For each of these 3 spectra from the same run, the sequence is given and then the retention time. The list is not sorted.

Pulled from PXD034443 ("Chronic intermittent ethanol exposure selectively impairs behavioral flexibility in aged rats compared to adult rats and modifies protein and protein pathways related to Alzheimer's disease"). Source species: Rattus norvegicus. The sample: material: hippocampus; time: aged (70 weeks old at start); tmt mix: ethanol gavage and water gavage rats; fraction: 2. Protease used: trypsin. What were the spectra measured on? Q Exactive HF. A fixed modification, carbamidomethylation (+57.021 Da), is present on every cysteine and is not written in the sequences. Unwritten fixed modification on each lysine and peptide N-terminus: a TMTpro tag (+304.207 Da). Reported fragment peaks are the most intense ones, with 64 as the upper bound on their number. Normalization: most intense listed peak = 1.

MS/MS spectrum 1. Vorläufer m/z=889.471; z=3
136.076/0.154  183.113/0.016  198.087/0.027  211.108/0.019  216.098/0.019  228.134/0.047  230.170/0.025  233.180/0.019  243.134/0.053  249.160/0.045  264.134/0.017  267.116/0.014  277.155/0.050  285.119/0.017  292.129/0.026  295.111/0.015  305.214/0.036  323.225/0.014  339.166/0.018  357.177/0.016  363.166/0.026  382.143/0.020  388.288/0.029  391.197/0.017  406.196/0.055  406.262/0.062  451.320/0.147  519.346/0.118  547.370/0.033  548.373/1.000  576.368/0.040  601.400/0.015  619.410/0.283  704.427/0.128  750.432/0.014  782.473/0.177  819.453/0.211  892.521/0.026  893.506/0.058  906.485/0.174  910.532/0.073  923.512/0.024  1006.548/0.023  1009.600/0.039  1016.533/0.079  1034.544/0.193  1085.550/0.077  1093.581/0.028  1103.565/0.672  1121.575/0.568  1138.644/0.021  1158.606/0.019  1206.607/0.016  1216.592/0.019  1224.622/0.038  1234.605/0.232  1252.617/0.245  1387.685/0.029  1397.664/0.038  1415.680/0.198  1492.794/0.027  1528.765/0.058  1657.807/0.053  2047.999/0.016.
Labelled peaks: 451.320 -> y1 +K, 548.373 -> y2 +P, 619.410 -> y3 +A, 782.473 -> y4 +Y, 910.532 -> y5 +Q, 1009.600 -> y6 +V, 1138.644 -> y7 +E, 406.262 -> b1 +T, 519.346 -> b2 +I, 576.368 -> b3 +G, 704.427 -> b4 +Q, 819.453 -> b5 +D, 906.485 -> b6 +S, 1034.544 -> b7 +Q, 1121.575 -> b8 +S, 1252.617 -> b9 +M, 1415.680 -> b10 +Y, 1528.765 -> b11 +L, 1657.807 -> b12 +E, 2047.999 -> b15 +VQY, 601.400 -> y3-H2O, 893.506 -> y5-NH3, 1016.533 -> b7-H2O, 1103.565 -> b8-H2O, 1234.605 -> b9-H2O, 1397.664 -> b10-H2O, 1006.548 -> a7, 1093.581 -> a8, 1224.622 -> a9, 1387.685 -> a10, 198.087 -> SQ-H2O internal, 216.098 -> SQ internal, 228.134 -> VQ internal, 243.134 -> LE internal, 249.160 -> YL-CO internal, 264.134 -> QY-CO internal, 267.116 -> MY-CO internal, 277.155 -> YL internal, 292.129 -> QY internal, 295.111 -> MY internal, 339.166 -> EVQ-H2O internal, 357.177 -> EVQ internal, 363.166 -> QYA internal, 382.143 -> SMY internal, 391.197 -> VQY internal, 406.196 -> YLE internal, 136.076 -> Imm-Y, 305.214 -> tag ion
Candidate sequences:
* TIGQDSQSMYLEVQYAPK (confidence 0.99)
Elution time: 76.9 minutes

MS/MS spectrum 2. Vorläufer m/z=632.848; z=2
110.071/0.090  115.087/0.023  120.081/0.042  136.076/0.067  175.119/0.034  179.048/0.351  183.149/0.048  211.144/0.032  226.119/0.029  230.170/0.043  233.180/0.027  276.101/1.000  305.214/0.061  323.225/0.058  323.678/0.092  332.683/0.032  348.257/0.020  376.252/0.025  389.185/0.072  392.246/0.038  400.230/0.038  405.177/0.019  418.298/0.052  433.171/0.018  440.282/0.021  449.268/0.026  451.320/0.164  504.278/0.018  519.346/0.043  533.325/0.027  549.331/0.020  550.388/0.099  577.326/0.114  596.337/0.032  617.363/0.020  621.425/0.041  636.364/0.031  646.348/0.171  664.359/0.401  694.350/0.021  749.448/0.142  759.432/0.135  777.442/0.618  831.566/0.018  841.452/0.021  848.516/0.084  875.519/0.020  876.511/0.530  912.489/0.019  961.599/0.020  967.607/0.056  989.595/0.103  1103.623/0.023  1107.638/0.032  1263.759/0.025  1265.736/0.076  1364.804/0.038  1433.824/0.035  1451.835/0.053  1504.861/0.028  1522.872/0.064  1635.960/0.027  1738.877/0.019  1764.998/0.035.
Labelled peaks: 179.048 -> y1 +C, 276.101 -> y2 +P, 389.185 -> y3 +L, 392.246 -> b1 +S, 449.268 -> b2 +G, 577.326 -> b3 +Q, 664.359 -> b4 +S, 777.442 -> b5 +L, 876.511 -> b6 +V, 989.595 -> b7 +L, 646.348 -> b4-H2O, 759.432 -> b5-H2O, 549.331 -> a3, 636.364 -> a4, 749.448 -> a5, 848.516 -> a6, 961.599 -> a7, 183.149 -> LP-CO internal, 211.144 -> LP internal, 305.214 -> tag ion
Candidate sequences:
* SGQSLVLPC (confidence 0.99)
Elution time: 72.8 minutes

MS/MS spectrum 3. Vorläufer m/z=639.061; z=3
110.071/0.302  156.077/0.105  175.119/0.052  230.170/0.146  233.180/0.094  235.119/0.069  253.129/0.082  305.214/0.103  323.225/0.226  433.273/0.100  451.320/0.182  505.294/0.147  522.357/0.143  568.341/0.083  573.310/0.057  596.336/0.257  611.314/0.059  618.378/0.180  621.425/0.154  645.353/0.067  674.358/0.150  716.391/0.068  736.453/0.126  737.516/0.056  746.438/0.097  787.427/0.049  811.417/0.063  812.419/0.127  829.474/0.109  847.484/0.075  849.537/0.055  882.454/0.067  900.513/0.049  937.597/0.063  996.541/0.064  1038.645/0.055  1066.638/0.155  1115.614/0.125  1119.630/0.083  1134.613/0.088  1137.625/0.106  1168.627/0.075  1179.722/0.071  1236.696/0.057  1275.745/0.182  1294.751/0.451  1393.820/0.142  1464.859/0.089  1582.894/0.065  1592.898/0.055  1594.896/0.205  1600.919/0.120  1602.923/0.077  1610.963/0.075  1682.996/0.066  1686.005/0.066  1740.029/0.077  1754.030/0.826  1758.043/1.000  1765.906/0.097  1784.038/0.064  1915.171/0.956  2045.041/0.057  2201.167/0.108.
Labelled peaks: 451.320 -> y1 +K, 522.357 -> y2 +A, 621.425 -> y3 +V, 736.453 -> y4 +D, 849.537 -> y5 +I, 737.516 -> b1 +K, 937.597 -> b3 +AE, 1066.638 -> b4 +E, 1179.722 -> b5 +I, 1294.751 -> b6 +D, 1393.820 -> b7 +V, 1464.859 -> b8 +A, 1038.645 -> a4, 1915.171 -> p, 305.214 -> tag ion
Candidate sequences:
* KAEEIDVAK (confidence 0.99)
Elution time: 45.6 minutes